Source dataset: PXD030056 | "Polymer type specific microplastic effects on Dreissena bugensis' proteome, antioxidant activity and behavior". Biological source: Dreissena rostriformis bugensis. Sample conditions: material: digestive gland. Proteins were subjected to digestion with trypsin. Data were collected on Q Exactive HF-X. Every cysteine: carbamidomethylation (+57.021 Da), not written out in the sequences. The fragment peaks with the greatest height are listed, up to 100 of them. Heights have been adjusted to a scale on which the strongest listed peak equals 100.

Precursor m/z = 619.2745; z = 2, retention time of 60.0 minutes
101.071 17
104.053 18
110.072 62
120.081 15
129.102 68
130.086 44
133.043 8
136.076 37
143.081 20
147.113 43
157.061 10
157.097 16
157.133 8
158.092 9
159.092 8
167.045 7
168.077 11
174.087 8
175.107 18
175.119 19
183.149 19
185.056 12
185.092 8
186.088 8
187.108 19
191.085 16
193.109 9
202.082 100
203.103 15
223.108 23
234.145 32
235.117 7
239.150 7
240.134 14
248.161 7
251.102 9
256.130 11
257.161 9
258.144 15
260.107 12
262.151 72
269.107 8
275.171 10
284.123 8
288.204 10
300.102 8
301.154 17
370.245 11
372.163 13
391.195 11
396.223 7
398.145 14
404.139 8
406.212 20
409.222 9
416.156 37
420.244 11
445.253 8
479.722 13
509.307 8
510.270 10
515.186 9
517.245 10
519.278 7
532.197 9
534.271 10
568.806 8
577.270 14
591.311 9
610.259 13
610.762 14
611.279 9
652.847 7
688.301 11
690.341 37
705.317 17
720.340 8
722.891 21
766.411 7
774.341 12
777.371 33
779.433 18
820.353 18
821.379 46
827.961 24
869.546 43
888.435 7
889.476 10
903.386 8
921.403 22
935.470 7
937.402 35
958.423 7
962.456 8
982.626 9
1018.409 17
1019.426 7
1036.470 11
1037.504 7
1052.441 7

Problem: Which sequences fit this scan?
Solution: {"SNVCGWQMQK": 0.99}

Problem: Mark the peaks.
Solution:
- 101.071: imm(Q)
- 104.053: imm(M)
- 129.102: y1-H2O
- 130.086: y1-NH3
- 133.043: imm(C(cam))
- 147.113: y1
- 159.092: imm(W)
- 174.087: a2
- 185.056: b2-NH3
- 202.082: b2
- 257.161: y2-H2O
- 258.144: y2-NH3
- 275.171: y2
- 284.123: b3-NH3
- 301.154: b3
- 372.163: internal GWQ
- 404.139: internal CGW
- 406.212: y3
- 517.245: y4-NH3
- 532.197: internal CGWQ
- 534.271: y4
- 610.762: parent-NH3 2+
- 777.371: y6
- 937.402: y7
- 1036.470: y8

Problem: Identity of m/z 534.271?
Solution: Peak at m/z 534.271, assigned y4: the last 4 residues (QMQK), charge 1+.

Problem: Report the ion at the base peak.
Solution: The peak at m/z 202.082 is assigned to b2, which represents the first 2 residues (SN), charge 1+.

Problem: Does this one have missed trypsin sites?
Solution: No site was missed.